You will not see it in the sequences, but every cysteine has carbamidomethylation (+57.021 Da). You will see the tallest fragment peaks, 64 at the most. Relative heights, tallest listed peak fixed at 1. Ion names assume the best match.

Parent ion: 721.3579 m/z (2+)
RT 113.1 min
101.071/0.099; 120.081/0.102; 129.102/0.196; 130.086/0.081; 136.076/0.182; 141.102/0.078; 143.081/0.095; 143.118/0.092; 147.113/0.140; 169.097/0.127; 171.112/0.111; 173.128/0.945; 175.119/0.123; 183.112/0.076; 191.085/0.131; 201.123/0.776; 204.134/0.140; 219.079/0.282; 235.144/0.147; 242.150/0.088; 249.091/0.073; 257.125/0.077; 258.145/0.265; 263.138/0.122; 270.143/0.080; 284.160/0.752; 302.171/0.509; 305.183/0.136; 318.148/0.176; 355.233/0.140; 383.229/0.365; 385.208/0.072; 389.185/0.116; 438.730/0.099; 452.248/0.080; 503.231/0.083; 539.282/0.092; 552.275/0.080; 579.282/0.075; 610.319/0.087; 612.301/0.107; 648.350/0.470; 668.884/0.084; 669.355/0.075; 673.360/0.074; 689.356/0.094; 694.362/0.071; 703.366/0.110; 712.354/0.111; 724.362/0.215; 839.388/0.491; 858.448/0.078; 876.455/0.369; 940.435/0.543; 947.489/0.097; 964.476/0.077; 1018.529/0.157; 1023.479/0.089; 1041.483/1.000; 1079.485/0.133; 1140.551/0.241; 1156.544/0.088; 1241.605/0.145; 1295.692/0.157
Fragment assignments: 147.113 y1 | 204.134 y2 | 305.183 y3 | 452.248 y4 | 539.282 y5 | 610.319 y6 | 724.362 y7 | 839.388 y8 | 940.435 y9 | 1041.483 y10 | 1140.551 y11 | 1241.605 y12 | 201.123 b2 | 302.171 b3 | 129.102 y1-H2O | 130.086 y1-NH3 | 1023.479 y10-H2O | 612.301 y12-H2O(2+) | 183.112 b2-H2O | 284.160 b3-H2O | 383.229 b4-H2O | 173.128 a2 | 712.354 precursor-H2O(2+) | 120.081 imm(F)
Hits: {"SLTVTTN(deam)NASFTGK": "85%"}
PTMs: deamidation on N7
Chemical formula: C61H100N16O24
Intensity explained: 59%
Cleavages seen: 12 of 13
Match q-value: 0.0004
Order not shown by the fragments: S1-L2

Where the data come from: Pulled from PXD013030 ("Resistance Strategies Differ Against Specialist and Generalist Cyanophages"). Sample details: organism: Synechococcus; treatment: cyanophage infection. Protein digestion was performed with trypsin. Instrument: Q Exactive; fragmentation: HCD.